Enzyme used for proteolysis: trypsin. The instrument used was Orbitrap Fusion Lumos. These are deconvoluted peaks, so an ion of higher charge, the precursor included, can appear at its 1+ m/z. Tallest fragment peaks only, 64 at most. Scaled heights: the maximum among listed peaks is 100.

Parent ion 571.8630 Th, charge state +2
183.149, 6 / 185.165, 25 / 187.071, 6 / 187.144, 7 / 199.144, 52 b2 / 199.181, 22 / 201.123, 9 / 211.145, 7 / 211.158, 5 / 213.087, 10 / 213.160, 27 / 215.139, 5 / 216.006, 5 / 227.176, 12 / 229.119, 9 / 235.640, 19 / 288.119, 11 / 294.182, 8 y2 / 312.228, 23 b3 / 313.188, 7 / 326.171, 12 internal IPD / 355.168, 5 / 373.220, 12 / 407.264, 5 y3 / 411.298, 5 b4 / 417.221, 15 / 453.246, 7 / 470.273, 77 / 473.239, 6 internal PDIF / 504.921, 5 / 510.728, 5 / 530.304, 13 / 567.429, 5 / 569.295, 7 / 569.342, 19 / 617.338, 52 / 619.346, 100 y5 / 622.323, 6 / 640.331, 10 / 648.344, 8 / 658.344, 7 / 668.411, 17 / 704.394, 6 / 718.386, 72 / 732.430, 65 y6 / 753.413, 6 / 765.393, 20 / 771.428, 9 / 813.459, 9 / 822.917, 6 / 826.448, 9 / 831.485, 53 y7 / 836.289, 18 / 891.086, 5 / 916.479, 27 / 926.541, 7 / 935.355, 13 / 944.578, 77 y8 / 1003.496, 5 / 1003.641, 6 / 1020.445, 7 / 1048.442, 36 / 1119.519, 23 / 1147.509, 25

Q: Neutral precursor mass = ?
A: (m/z − 1.00728) × 2 = 1141.711 Da.

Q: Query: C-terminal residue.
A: K (lysine).

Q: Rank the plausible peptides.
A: VVLVIPDIFK (very high, 99%)

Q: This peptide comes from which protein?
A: Actin-like protein ARP8 (ARP8, Q12386), residues 450 to 459.

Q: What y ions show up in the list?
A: y2, y3, y5, y6, y7 and y8.

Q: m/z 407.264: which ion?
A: For m/z 407.264, the assignment is y3: the last 3 residues (IFK), charge 1+.

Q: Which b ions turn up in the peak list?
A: b2, b3 and b4.